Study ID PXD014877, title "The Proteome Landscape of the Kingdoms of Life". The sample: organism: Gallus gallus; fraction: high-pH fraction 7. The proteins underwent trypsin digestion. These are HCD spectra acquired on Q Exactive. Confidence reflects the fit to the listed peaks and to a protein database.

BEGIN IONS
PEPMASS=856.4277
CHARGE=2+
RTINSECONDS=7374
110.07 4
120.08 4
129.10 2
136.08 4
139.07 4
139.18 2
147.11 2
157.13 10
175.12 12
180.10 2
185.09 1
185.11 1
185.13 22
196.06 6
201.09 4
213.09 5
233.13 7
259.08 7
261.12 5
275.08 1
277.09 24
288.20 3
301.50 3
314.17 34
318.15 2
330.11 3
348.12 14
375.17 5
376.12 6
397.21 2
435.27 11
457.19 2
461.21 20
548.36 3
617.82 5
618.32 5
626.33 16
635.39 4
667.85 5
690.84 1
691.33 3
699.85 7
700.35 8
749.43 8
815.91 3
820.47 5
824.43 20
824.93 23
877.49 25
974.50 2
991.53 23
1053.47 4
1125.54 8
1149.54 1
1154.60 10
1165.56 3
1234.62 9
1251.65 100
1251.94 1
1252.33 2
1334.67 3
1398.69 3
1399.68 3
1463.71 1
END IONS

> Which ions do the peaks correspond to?
y11: 1251.65
b3: 314.17
y8: 877.49
int. EM[Oxidation]: 277.09
precursor-CH4SO++ 13C: 824.93
y9: 991.53
b2: 185.13
b4: 461.21
precursor-CH4SO++: 824.43
y11++: 626.33
int. AEM[Oxidation]: 348.12
y1: 175.12
y3: 435.27
y10: 1154.60
a2: 157.13
y11-NH3: 1234.62
y6: 749.43
y12++ 13C: 700.35
int. EM[Oxidation]-H2O: 259.08
y12++: 699.85
int. PY-CO: 233.13
y12-CH4SO++: 667.85
int. PYN: 375.17
y7: 820.47
y11-NH3++ 13C: 618.32
int. PY: 261.12
y11-NH3++: 617.82
Y immonium: 136.08
y5: 635.39
F immonium: 120.08
int. AE: 201.09
y2: 288.20
y12 13C: 1399.68
y12: 1398.69
int. AEM[Oxidation]-H2O: 330.11
y12-NH3++: 691.33
y4: 548.36
y9-NH3: 974.50
b4-CH4SO: 397.21
y12-H2O++: 690.84

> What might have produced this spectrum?
IAEM[Oxidation]PYNGANSIFLR
Est. probability: 99%

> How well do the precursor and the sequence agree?
The computed m/z is 856.4272; the error is therefore +0.5 ppm.